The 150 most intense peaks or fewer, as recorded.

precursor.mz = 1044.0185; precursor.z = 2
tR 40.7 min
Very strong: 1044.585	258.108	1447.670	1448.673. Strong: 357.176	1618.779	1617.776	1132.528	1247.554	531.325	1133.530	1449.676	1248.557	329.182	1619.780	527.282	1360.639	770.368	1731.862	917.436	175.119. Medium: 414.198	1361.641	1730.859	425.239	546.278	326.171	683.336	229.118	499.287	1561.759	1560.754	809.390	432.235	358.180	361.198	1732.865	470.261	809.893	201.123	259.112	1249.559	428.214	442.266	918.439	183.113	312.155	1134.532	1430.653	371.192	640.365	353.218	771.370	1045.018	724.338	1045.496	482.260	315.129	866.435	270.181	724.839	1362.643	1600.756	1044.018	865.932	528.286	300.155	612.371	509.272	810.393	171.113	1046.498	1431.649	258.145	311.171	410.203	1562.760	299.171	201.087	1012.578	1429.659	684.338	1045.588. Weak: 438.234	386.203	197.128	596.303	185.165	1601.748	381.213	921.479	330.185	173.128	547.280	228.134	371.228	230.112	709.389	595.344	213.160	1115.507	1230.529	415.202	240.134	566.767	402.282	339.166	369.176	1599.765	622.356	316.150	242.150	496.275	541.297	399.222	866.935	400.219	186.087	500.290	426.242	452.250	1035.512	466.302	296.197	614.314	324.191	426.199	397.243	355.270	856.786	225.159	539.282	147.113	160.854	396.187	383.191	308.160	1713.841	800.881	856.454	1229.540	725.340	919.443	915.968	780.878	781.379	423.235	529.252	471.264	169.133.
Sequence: GAEVIGISIDSQFSHNAWR (almost certain, 99%)
Modifications: none
Monoisotopic mass: 2086.0232 Da
Precursor error: -0.4 ppm
Matched intensity: 76%
Backbone bonds with an ion: 15 of 18
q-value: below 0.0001
Protein match: Thioredoxin peroxidase (VSAL_I2441, B6EK71)
Residues: 68-86
Species: Aliivibrio salmonicida
Precursor neutral mass: 2086.022 Da
Assignments: int. IG 171.113 | int. IS-CO 173.128 | y1 175.119 | int. IS-H2O 183.113 | int. VI-CO 185.165 | int. NA 186.087 | int. AE 201.087 | int. IS 201.123 | int. VI 213.160 | int. EV 229.118 | a3 230.112 | int. GIS-H2O 240.134 | b3 258.108 | int. GIS 258.145 | b3 iso1 259.112 | int. VIG 270.181 | int. AEV 300.155 | int. SID 316.150 | a4 329.182 | a4 iso1 330.185 | b4-H2O 339.166 | b4 357.176 | b4 iso1 358.180 | y2 361.198 | int. IGIS 371.228 | int. EVIG 399.222 | y3 432.235 | a5 442.266 | b5-H2O 452.250 | b5 470.261 | b5 iso1 471.264 | a6 499.287 | a6 iso1 500.290 | b6-H2O 509.272 | b6 527.282 | b6 iso1 528.286 | y4-NH3 529.252 | y4 546.278 | y4 iso1 547.280 | y9²⁺ 566.767 | a7 612.371 | b7-H2O 622.356 | b7 640.365 | y5 683.336 | y5 iso1 684.338 | b8-H2O 709.389 | y12²⁺ 724.338 | y12²⁺ iso1 724.839 | y12²⁺ iso2 725.340 | y6 770.368 | y6 iso1 771.370 | y13²⁺ 780.878 | y13²⁺ iso1 781.379 | y14-NH3²⁺ 800.881 | y14²⁺ 809.390 | y14²⁺ iso1 809.893 | y14²⁺ iso2 810.393 | y15²⁺ 865.932 | y15²⁺ iso1 866.435 | y15²⁺ iso2 866.935 | y7 917.436 | y7 iso1 918.439 | y7 iso2 919.443 | parent-NH3²⁺ 1035.512 | parent²⁺ 1044.018 | y9-NH3 1115.507 | y9 1132.528 | y9 iso1 1133.530 | y9 iso2 1134.532 | y10-H2O 1229.540 | y10-NH3 1230.529 | y10 1247.554 | y10 iso1 1248.557 | y10 iso2 1249.559 | y11 1360.639 | y11 iso1 1361.641 | y11 iso2 1362.643 | y12-H2O 1429.659 | y12-NH3 1430.653 | y12-NH3 iso1 1431.649 | y12 1447.670 | y12 iso1 1448.673 | y12 iso2 1449.676 | y13 1560.754 | y13 iso1 1561.759 | y13 iso2 1562.760 | y14-H2O 1599.765 | y14-NH3 1600.756 | y14-NH3 iso1 1601.748 | y14 1617.776 | y14 iso1 1618.779 | y14 iso2 1619.780 | y15-NH3 1713.841 | y15 1730.859 | y15 iso1 1731.862 | y15 iso2 1732.865

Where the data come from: The material is from Aliivibrio salmonicida LFI1238. Conditions of this sample: strain: LFI1238; medium: minimal medium with 1% beta-chitin as sole carbon source; time: mid-exponential phase. The proteins underwent trypsin digestion. MS/MS on Q Exactive, fragmentation by HCD.